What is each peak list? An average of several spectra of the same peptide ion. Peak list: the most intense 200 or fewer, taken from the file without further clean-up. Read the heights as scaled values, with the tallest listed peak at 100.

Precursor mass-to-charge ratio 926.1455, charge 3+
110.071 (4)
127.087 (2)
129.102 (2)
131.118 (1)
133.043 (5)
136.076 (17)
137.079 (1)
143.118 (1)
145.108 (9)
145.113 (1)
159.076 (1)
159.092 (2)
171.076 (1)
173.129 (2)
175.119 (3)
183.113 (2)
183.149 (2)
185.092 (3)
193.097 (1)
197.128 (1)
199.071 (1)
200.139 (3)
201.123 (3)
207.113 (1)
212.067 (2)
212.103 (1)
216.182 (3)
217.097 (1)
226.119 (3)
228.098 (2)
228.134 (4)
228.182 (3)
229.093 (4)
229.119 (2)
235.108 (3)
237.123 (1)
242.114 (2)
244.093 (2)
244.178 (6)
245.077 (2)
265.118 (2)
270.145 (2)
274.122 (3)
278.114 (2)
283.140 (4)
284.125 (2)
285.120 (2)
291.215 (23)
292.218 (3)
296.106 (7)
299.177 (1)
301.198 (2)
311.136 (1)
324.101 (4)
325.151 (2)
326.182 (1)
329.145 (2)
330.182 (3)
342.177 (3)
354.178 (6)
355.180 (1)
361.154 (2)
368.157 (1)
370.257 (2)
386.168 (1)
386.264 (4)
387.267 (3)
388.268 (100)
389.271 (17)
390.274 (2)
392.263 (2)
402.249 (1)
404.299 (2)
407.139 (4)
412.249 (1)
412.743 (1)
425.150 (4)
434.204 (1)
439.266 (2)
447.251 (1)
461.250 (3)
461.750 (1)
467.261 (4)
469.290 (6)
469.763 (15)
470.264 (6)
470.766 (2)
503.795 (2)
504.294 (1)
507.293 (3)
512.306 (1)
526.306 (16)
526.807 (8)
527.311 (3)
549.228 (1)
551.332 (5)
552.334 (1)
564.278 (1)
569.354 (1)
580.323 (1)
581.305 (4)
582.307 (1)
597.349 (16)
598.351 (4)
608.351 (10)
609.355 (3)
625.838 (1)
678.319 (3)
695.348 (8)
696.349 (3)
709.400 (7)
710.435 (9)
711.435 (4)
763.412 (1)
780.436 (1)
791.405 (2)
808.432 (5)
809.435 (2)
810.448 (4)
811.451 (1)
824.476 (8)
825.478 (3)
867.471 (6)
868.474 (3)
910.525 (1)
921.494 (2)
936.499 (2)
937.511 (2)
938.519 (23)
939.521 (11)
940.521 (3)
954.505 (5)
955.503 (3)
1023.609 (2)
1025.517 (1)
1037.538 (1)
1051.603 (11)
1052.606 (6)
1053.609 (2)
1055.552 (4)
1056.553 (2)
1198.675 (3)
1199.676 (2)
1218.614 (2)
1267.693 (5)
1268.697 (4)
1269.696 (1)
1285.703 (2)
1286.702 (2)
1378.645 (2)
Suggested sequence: [iTRAQ4plex]-VPQGALNNIFSIC[Carbamidomethyl]YTSGTTGYPK[iTRAQ4plex]
Posterior probability: 99%
Could also be: none close
Chemical formula: C119[13C]6H194N30[15N]2O37S
Order not fixed by the main ion series: P2-Q3
Interpreted peaks:
* 133.043 = imm C(cam)
* 136.076 = imm Y
* 137.079 = imm Y isotope
* 145.108 = whole tag
* 159.076 = int(GT)
* 173.129 = int(SI-CO)
* 183.113 = int(SI-H2O)
* 200.139 = int(LN-CO)
* 201.123 = int(SI)
* 207.113 = int(FS-CO)
* 216.182 = a1
* 217.097 = int(FS-H2O)
* 226.119 = int(PQ)
* 228.134 = int(LN)
* 229.093 = int(NN)
* 235.108 = int(FS)
* 237.123 = int(YT-CO)
* 244.178 = b1
* 265.118 = int(YT)
* 274.122 = int(IC[Carbamidomethyl])
* 283.140 = int(PQG)
* 291.215 = y1
* 292.218 = y1 isotope
* 296.106 = int(C[Carbamidomethyl]Y-CO)
* 299.177 = int(ALN)
* 324.101 = int(C[Carbamidomethyl]Y)
* 342.177 = int(LNN)
* 354.178 = int(PQGA)
* 355.180 = int(PQGA) isotope
* 361.154 = int(SIC[Carbamidomethyl])
* 370.257 = y2-H2O
* 388.268 = y2
* 389.271 = y2 isotope
* 390.274 = y2 2nd isotope
* 407.139 = int(C[Carbamidomethyl]YT-H2O)
* 425.150 = int(C[Carbamidomethyl]YT)
* 467.261 = int(PQGAL)
* 469.290 = b3
* 526.306 = b4
* 527.311 = b4 isotope
* 551.332 = y3
* 552.334 = y3 isotope
* 569.354 = a5
* 580.323 = b5-NH3
* 581.305 = int(PQGALN)
* 582.307 = int(PQGALN) isotope
* 597.349 = b5
* 598.351 = b5 isotope
* 608.351 = y4
* 609.355 = y4 isotope
* 709.400 = y5
* 710.435 = b6
* 711.435 = b6 isotope
* 810.448 = y6
* 811.451 = y6 isotope
* 824.476 = b7
* 825.478 = b7 isotope
* 867.471 = y7
* 868.474 = y7 isotope
* 910.525 = a8
* 921.494 = b8-NH3
* 936.499 = y8-H2O
* 937.511 = y8-H2O isotope
* 938.519 = b8
* 939.521 = b8 isotope
* 940.521 = b8 2nd isotope
* 954.505 = y8
* 955.503 = y8 isotope
* 1023.609 = a9
* 1037.538 = y9-H2O
* 1051.603 = b9
* 1052.606 = b9 isotope
* 1053.609 = b9 2nd isotope
* 1055.552 = y9
* 1056.553 = y9 isotope
* 1198.675 = b10
* 1199.676 = b10 isotope
* 1218.614 = y10
* 1267.693 = b11-H2O
* 1268.697 = b11-H2O isotope
* 1269.696 = b11-H2O 2nd isotope
* 1285.703 = b11
* 1286.702 = b11 isotope
* 1378.645 = y11

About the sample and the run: The sample was obtained from Plasmodium falciparum. The technique used to fragment the peptides was HCD.